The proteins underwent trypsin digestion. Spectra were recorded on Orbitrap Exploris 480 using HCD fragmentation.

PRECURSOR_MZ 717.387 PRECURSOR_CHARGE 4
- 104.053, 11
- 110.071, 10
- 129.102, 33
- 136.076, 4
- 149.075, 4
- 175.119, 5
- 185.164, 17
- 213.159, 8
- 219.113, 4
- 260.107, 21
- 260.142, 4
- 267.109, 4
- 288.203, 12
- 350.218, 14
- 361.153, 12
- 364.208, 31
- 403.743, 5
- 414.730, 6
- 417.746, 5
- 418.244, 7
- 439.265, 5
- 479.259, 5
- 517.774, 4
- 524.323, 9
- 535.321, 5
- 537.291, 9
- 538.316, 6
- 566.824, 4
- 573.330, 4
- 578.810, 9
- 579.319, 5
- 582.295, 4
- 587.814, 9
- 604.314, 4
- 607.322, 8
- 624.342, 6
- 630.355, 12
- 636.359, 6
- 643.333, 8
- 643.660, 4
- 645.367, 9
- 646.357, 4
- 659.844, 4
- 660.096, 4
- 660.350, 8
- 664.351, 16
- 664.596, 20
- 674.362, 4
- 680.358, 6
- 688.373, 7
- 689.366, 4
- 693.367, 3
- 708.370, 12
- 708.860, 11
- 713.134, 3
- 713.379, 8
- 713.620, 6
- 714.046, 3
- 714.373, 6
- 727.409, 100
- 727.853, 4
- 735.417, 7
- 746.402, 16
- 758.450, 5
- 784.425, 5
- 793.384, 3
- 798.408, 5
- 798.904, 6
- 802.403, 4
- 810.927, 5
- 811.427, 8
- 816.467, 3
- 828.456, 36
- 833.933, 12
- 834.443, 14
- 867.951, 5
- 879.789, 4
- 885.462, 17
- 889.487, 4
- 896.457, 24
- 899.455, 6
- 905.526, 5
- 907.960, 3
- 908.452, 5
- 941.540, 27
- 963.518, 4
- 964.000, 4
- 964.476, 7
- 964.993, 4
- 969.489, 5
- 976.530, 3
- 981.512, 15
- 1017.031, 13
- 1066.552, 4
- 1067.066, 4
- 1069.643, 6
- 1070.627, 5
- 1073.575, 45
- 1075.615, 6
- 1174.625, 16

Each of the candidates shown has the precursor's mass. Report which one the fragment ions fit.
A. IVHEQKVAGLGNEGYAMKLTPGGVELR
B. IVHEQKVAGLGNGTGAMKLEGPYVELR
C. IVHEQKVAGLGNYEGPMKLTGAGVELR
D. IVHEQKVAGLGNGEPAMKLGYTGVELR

A
Match counts for b and y ions: 38 for A, 20 for B, 23 for C and 21 for D.

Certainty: 0.99
Labelled peaks:
175.119 → y1
288.203 → y2
573.330 → y5
630.355 → y6
727.409 → y7
364.208 → y7 2+
828.456 → y8
414.730 → y8 2+
941.540 → y9
1069.643 → y10
535.321 → y10 2+
636.359 → y12 2+
746.402 → y14 2+
810.927 → y15 2+
867.951 → y16 2+
896.457 → y17 2+
981.512 → y19 2+
1017.031 → y20 2+
1066.552 → y21 2+
885.462 → y25 3+
664.351 → y25 4+
213.159 → b2
350.218 → b3
479.259 → b4
607.322 → b5
735.417 → b6
417.746 → b7 2+
905.526 → b8
1075.615 → b10
538.316 → b10 2+
566.824 → b11 2+
688.373 → b13 2+
798.408 → b15 2+
833.933 → b16 2+
899.455 → b17 2+
963.518 → b18 2+
680.358 → b19 3+
714.046 → b20 3+
784.425 → b23 3+
811.427 → y8-NH3
802.403 → y15-NH3 2+
816.467 → b7-H2O
708.370 → b14-NH3 2+
185.164 → a2
713.134 → precursor-NH3 4+
260.142 → int(MK)
267.109 → int(HE)
104.053 → immonium M
110.071 → immonium H
136.076 → immonium Y
713.379 → precursor-NH3 4+ iso1
798.904 → b15 2+ iso1